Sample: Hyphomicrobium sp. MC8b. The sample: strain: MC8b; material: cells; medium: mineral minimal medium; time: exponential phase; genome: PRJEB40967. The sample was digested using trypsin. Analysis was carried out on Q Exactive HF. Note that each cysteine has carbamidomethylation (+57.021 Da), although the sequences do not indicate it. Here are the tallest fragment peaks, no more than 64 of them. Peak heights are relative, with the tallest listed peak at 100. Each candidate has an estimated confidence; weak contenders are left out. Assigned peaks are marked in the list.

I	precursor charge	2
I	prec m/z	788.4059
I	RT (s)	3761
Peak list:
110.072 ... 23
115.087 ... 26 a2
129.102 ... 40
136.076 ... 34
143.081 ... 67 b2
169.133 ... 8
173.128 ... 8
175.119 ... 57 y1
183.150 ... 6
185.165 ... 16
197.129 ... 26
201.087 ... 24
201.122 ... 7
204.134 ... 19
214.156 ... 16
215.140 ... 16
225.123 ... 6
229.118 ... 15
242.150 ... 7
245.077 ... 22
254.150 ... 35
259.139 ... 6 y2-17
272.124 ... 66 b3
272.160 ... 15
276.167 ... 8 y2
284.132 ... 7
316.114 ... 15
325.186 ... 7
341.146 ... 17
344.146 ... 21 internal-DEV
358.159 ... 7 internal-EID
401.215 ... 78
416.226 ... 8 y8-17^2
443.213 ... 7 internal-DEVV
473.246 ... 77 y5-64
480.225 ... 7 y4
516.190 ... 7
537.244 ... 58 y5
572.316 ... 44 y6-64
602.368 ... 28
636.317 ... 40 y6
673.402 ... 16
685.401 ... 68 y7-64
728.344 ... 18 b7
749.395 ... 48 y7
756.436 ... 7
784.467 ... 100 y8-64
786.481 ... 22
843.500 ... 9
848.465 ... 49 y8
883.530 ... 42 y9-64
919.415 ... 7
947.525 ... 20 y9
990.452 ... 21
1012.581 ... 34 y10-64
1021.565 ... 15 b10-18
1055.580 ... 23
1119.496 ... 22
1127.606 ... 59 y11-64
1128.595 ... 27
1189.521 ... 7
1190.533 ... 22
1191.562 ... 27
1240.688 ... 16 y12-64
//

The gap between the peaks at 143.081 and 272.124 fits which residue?
Here the gap is 129.043, a match for glutamate (E) with its residue mass of 129.043.

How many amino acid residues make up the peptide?
The peptide is 15 residues long.

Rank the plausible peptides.
AAEIDEVVLVGGM(ox)TR
Conf.: very strong, 99%
Alternative assignments: -

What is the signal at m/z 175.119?
The signal at m/z 175.119 is annotated y1: the last residue (R), charge 1+.